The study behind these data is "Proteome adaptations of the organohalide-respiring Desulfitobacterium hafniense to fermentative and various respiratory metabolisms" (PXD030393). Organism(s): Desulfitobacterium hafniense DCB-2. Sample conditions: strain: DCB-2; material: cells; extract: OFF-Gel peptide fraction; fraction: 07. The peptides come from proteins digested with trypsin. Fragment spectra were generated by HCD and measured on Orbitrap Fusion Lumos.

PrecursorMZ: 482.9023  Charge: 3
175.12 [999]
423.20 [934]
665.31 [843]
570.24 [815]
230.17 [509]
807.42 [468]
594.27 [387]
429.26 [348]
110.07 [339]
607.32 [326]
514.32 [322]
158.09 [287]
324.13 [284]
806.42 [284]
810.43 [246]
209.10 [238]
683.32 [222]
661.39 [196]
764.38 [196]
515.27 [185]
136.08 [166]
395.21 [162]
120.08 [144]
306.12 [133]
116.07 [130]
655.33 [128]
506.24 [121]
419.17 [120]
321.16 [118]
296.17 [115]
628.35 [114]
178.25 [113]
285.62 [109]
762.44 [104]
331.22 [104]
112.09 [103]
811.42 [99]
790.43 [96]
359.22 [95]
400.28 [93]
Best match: HADVM(ox)IVAGTC(cam)TR
Confidence: 0.99
Mods: oxidation on M5 and carbamidomethylation on C11 | Elemental formula: C58H99N19O20S2 | Error: +6.6 ppm | Intensity explained: 59% | Bonds covered: 8 of 12 | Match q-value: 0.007 | Measured neutral mass: 1445.685 Da
Labelled peaks:
- 175.12: y1
- 594.27: y5
- 665.31: y6
- 764.38: y7
- 209.10: b2
- 324.13: b3
- 423.20: b4
- 570.24: b5
- 285.62: b5^2
- 683.32: b6
- 158.09: y1-NH3
- 419.17: y3-NH3
- 306.12: b3-H2O
- 506.24: b5-CH4SO
- 395.21: a4
- 655.33: a6
- 110.07: H immonium
- 112.09: R-NH3 immonium